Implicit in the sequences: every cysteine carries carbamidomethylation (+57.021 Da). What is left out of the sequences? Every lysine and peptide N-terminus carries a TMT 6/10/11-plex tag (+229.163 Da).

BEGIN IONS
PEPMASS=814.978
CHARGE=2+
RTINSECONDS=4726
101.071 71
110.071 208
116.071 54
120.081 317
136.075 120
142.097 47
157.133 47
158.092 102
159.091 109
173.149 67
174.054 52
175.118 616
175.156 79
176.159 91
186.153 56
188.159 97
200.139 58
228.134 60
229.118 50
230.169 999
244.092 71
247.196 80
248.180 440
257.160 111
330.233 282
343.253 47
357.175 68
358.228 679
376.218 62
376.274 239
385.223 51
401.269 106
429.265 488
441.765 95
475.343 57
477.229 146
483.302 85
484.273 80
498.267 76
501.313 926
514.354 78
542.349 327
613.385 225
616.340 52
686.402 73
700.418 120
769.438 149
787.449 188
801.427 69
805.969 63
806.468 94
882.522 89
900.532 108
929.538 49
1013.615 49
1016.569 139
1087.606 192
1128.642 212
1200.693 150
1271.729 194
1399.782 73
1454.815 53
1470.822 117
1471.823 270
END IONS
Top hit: QALASSILDQVVR 99%
Modified residues: only the fixed ones; Chemical formula: C68[13C]4H126N19[15N]O22; Theoretical neutral mass: 1627.9460 Da; Matched intensity: 68%; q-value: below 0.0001; Source protein: Large ribosomal subunit protein mL65 (Mrps30, Q9D0G0); Residues: 164-176; Protein's organism: Mus musculus; Stretches of unproven order: Q10-V12
Interpreted peaks:
101.071  imm Q
158.092  y1-NH3
175.118  y1
200.139  internal QV-CO
228.134  internal QV
229.118  internal LD
230.169  whole tag
244.092  internal DQ
257.160  y2-NH3
330.233  a1
357.175  internal LDQ
358.228  b1
401.269  a2
429.265  b2
483.302  y4-H2O
501.313  y4
514.354  a3
542.349  b3
613.385  b4
616.340  y5
700.418  b5
769.438  b6-H2O
787.449  b6
805.969  precursor-H2O^2
806.468  precursor-NH3^2
882.522  b7-H2O
900.532  b7
929.538  y8
1013.615  b8
1016.569  y9
1087.606  y10
1128.642  b9
1200.693  y11
1271.729  y12

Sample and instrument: The sample under study is from Mus musculus. Recorded for this sample: material: CD4+ T cell blasts; extract: streptavidin affinity purification; mixed: p110δ-AviTag vs control pull-down, unstimulated vs TCR-stimulated. Digest: trypsin. Instrument and fragmentation method: Q Exactive Plus, HCD.